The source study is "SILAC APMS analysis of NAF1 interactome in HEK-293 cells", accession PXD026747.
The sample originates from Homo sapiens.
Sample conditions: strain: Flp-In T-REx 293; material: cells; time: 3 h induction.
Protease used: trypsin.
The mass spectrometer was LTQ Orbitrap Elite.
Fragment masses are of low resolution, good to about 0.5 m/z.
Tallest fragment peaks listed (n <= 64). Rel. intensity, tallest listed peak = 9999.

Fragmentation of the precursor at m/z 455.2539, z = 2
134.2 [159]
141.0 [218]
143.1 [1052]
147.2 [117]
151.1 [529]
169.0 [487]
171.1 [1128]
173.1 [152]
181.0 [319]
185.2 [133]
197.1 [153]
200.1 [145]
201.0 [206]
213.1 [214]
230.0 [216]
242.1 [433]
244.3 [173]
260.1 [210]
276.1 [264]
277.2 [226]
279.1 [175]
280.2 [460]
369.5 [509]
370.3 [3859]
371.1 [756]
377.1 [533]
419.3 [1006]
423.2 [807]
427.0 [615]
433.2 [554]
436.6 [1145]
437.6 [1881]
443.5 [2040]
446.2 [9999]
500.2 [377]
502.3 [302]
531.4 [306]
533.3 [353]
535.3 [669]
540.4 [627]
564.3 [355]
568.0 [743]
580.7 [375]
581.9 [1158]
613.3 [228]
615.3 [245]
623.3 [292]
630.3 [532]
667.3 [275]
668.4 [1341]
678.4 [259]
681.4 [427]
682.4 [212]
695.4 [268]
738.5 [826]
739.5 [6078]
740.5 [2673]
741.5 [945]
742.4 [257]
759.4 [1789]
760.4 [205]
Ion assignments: 280.2 = y2 +EK[+4.0251]; 540.4 = y4 +M[+15.9949]L; 668.4 = y5 +Q; 739.5 = y6 +A; 171.1 = b2 +GI; 370.3 = b4 +AQ; 630.3 = b6 +M[+15.9949]L; 759.4 = b7 +E; 134.2 = y1-NH3; 500.2 = b5-NH3; 613.3 = b6-NH3; 143.1 = a2; 446.2 = precursor-H2O(2+); 371.1 = b4+i; 740.5 = y6+i; 760.4 = b7+i
Candidates, best first:
1. GIAQM[+15.9949]LEK[+4.0251] | very strong
Theoretical neutral mass: 908.4939 Da
Precursor mass error: -0.7 ppm
Source protein: Casein kinase II subunit beta (CSNK2B, P67870)
Protein positions: 93-100
Taxon: Homo sapiens
Measured neutral mass: 908.493 Da
Order not shown by the fragments: G1-I2, M5-L6